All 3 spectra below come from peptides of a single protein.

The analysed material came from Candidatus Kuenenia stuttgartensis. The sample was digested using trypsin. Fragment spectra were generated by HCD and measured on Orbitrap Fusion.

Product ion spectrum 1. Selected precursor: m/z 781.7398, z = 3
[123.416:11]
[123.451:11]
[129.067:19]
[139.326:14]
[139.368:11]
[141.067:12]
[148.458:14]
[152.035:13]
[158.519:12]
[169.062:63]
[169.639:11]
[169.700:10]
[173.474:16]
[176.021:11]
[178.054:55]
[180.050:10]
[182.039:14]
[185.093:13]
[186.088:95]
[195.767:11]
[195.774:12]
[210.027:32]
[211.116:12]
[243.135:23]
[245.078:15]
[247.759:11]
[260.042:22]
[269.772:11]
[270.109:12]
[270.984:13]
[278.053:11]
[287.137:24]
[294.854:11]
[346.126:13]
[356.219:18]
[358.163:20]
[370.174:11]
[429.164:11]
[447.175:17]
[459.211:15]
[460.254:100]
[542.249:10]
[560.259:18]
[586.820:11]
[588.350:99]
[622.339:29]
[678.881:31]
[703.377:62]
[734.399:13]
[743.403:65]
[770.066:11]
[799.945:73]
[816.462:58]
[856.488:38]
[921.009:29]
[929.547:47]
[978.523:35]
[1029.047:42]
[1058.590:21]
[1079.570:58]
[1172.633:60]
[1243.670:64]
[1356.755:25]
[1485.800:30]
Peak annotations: 460.254: y4, 588.350: y5 +K, 703.377: y6 +D, 816.462: y7 +I, 929.547: y8 +I, 1058.590: y9 +E, 1172.633: y10 +N, 586.820: y10(2+), 1243.670: y11 +A, 622.339: y11(2+), 1356.755: y12 +L, 678.881: y12(2+), 1485.800: y13 +E, 743.403: y13(2+), 799.945: y14(2+) +I, 856.488: y15(2+) +L, 921.009: y16(2+) +E, 978.523: y17(2+) +D, 1029.047: y18(2+) +T, 1079.570: y19(2+) +T, 186.088: b2 +GQ, 287.137: b3 +T, 734.399: y13-18(2+), 169.062: b2-17, 270.109: b3-17, 370.174: b4-18, 185.093: int PS, 243.135: int EL, 245.078: int DE, 346.126: int TDE, 356.219: int ELI, 358.163: int DEL, 447.175: int TTDE, 459.211: int TDEL
Possible peptides:
- GQTTDELIELANEIIDKPSTR (confident, 99%)

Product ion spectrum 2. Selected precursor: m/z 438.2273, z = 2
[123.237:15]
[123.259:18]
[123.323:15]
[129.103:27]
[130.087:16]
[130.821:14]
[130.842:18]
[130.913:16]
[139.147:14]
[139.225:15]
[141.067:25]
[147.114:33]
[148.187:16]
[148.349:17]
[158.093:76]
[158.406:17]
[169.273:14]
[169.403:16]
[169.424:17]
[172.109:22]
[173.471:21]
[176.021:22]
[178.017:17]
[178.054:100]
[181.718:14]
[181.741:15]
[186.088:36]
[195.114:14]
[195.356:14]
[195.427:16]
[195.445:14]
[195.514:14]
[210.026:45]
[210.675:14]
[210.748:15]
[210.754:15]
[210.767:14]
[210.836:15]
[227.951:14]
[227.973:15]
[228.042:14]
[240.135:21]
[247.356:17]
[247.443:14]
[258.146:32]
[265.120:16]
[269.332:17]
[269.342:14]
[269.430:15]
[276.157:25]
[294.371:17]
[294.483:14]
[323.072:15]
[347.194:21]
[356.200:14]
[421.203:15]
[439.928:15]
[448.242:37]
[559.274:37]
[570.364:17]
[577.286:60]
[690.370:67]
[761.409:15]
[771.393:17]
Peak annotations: 147.114: y1 +K, 276.157: y2 +E, 347.194: y3 +A, 448.242: y4 +T, 577.286: y5 +E, 690.370: y6 +L, 761.409: y7 +A, 186.088: b2 +NA, 129.103: y1-18, 130.087: y1-17, 258.146: y2-18, 559.274: y5-18, 158.093: a2
Possible peptides:
- NALETAEK (confident, 99%)

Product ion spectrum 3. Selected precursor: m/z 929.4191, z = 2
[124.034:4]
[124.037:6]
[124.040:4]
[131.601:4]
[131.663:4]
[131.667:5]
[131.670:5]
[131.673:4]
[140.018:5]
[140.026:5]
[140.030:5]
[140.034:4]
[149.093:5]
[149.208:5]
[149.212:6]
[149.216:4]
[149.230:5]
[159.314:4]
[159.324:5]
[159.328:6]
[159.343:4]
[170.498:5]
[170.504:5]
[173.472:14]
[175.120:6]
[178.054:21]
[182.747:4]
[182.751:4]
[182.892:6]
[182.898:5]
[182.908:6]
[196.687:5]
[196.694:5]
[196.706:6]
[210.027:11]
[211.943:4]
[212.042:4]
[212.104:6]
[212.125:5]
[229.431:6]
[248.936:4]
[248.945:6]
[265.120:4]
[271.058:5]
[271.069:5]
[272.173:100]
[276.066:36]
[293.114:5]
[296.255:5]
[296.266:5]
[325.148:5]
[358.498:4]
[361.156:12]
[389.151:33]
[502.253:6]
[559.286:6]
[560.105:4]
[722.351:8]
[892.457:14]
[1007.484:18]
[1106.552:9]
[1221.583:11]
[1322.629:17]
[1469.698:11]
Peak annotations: 175.120: y1 +R, 272.173: y2 +P, 559.286: y5 +TAD, 722.351: y6 +Y, 892.457: y8 +GI, 1007.484: y9 +D, 1106.552: y10 +V, 1221.583: y11 +D, 1322.629: y12 +T, 1469.698: y13 +F, 276.066: b2 +C[+57.0215]D, 389.151: b3 +I, 361.156: a3, 265.120: int YT
Possible peptides:
- C[+57.0215]DIFTDVDGIYTADPR (confident, 99%)

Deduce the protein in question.
Aspartokinase (lysC, Q1Q5R5, Kuenenia stuttgartiensis).

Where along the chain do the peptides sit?
GQTTDELIELANEIIDKPSTR (44-64), CDIFTDVDGIYTADPR (169-184), NALETAEK (316-323).

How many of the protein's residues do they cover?
45 of 413 residues covered (11%).